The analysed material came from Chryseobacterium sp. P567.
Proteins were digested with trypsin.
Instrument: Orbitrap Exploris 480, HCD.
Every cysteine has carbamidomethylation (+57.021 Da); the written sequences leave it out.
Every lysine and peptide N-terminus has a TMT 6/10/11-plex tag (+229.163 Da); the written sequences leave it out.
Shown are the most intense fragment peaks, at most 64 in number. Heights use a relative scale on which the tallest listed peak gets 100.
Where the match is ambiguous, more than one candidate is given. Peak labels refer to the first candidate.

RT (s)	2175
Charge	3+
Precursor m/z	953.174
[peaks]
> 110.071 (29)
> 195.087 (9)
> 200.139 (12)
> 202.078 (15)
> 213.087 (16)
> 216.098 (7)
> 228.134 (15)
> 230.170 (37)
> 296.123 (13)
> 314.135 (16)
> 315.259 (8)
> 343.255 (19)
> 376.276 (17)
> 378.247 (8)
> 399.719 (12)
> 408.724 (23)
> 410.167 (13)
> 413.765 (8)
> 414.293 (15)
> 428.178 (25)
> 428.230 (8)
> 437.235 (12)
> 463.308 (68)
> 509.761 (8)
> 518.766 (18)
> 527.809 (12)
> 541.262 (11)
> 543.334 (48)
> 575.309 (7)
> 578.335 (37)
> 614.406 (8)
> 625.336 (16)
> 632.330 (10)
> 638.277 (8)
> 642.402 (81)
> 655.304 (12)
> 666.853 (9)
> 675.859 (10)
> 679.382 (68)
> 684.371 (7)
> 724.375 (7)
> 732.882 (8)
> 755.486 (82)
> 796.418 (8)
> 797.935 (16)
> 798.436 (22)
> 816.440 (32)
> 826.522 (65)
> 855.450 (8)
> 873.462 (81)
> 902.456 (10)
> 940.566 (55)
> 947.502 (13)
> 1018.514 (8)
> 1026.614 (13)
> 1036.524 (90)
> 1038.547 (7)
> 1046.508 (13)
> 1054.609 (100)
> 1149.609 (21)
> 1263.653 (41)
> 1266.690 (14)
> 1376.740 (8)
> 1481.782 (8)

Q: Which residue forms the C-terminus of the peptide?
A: K, lysine.

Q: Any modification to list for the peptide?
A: No modification to report.

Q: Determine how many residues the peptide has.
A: The peptide is 22 residues long.

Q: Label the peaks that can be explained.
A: 376.28 (y1 +K); 463.31 (y2 +S); 578.34 (y3 +D); 679.38 (y4 +T); 816.44 (y5 +H); 408.72 (y5++); 873.46 (y6 +G); 437.24 (y6++); 1036.52 (y7 +Y); 518.77 (y7++); 1149.61 (y8 +I); 575.31 (y8++); 1263.65 (y9 +N); 632.33 (y9++); 1376.74 (y10 +I); 796.42 (y12++ +TN); 902.46 (y14++ +PD); 343.26 (b1 +L); 414.29 (b2 +A); 543.33 (b3 +E); 642.40 (b4 +V); 755.49 (b5 +L); 826.52 (b6 +A); 940.57 (b7 +N); 1054.61 (b8 +N); 1266.69 (b10 +PD); 1481.78 (b12 +TN); 798.44 (y5-H2O); 399.72 (y5-H2O++); 855.45 (y6-H2O); 428.23 (y6-H2O++); 1018.51 (y7-H2O); 509.76 (y7-H2O++); 315.26 (a1); 614.41 (a4); 1026.61 (a8); 947.50 (parent-NH3+++); 195.09 (int GH); 200.14 (int NI-CO); 213.09 (int PD); 216.10 (int TN); 228.13 (int NI); 296.12 (int PDT-H2O); 314.14 (int PDT); 428.18 (int NPDT); 541.26 (int PDTNI); 655.30 (int PDTNIN); 110.07 (Imm-H); 230.17 (cleaved tag)

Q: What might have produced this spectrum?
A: LAEVLANNPDTNINIYGHTDSK 99%

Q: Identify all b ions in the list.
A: b1, b2, b3, b4, b5, b6, b7, b8, b10 and b12.